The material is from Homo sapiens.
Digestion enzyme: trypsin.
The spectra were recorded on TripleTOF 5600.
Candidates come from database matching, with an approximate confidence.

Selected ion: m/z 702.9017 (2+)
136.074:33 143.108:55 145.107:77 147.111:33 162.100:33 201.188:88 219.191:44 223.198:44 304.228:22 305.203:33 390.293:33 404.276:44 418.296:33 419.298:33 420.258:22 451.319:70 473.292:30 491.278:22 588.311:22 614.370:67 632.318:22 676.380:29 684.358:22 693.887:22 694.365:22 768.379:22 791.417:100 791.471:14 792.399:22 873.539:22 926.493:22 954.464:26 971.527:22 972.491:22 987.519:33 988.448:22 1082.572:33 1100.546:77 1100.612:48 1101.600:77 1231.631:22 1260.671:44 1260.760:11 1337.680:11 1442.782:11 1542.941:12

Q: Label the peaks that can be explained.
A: y1 +K[iTRAQ8plex] at 451.32 | y2 +Y at 614.37 | y6 at 987.52 | b1 +[iTRAQ8plex]-L at 418.30 | b4 +NSG at 676.38 | b5 +D at 791.42 | prec-H2O++ at 693.89 | imm Y at 136.07

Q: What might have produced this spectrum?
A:
* [iTRAQ8plex]-LNSGDYK[iTRAQ8plex], 90%

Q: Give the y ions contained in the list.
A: y1, y2 and y6.